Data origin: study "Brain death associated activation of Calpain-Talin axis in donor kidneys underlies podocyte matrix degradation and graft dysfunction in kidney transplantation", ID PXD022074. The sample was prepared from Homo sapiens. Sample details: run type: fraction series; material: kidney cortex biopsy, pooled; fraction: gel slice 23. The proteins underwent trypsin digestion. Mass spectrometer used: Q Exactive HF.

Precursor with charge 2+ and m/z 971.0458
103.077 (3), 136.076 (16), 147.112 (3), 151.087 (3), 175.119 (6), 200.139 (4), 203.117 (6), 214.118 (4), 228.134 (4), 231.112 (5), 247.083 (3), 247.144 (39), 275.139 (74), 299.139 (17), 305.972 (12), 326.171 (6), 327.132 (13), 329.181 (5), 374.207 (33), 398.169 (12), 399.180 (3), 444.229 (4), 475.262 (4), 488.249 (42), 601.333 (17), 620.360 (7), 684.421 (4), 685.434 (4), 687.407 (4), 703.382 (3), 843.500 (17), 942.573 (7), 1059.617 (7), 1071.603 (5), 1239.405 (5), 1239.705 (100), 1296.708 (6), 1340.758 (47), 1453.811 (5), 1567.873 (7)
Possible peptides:
1) (+26)-TFVNITPAEVGVLVGKDR	fairly confident
Modified residues: an acetaldehyde adduct on the N-terminus
Intensity explained: 75%
From protein: Profilin-1 (PFN1, P07737)
Order not shown by the fragments: T1-F2, P7-A8, G11-V12, L13-V14, G15-D17
Fragment matches:
103.077 3 ?
136.076 16 ?
147.112 3 ?
151.087 3 ?
175.119 6 y1
200.139 4 internal NI-CO
203.117 6 ?
214.118 4 internal VN
228.134 4 internal NI
231.112 5 ?
247.083 3 ?
247.144 39 a2
275.139 74 b2
299.139 17 ?
305.972 12 ?
326.171 6 ?
327.132 13 ?
329.181 5 internal NIT
374.207 33 b3
398.169 12 ?
399.180 3 ?
444.229 4 ?
475.262 4 y4
488.249 42 b4
601.333 17 b5
620.360 7 y12²⁺
684.421 4 ?
685.434 4 ?
687.407 4 y6
703.382 3 ?
843.500 17 y8
942.573 7 y9
1059.617 7 ?
1071.603 5 y10
1239.405 5 ?
1239.705 100 y12
1296.708 6 ?
1340.758 47 y13
1453.811 5 ?
1567.873 7 y15